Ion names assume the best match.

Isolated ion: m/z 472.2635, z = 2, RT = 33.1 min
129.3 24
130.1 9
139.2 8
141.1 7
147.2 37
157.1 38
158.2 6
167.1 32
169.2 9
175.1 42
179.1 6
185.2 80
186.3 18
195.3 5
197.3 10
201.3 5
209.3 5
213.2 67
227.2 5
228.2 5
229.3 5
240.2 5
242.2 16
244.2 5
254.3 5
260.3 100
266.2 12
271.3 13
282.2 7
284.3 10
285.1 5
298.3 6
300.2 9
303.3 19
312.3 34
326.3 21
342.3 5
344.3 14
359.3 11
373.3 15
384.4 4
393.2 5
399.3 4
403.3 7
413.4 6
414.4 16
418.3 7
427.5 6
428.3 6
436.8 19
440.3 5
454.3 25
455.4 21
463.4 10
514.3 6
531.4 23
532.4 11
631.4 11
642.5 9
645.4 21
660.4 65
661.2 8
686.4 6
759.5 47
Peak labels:
147.2 → y1
303.3 → y2
418.3 → y3
531.4 → y4
660.4 → y5
759.5 → y6
185.2 → b2
284.3 → b3
413.4 → b4
129.3 → y1-H2O
514.3 → y4-NH3
167.1 → b2-H2O
266.2 → b3-H2O
157.1 → a2
463.4 → parent-H2O++
532.4 → y4 13C
661.2 → y5 13C
First choice: [+26.0157]-ASVEIDRK (confidence 55%)
Neutral mass: 942.512 Da

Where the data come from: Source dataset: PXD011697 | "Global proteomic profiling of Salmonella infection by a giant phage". In terms of species, the sample is from Salmonella phage SPN3US. Sample details: material: cells; medium: M9CA medium with glucose. Protease used: trypsin. Source instrument: Orbitrap Fusion Lumos. Fragment tolerance: 0.5 m/z.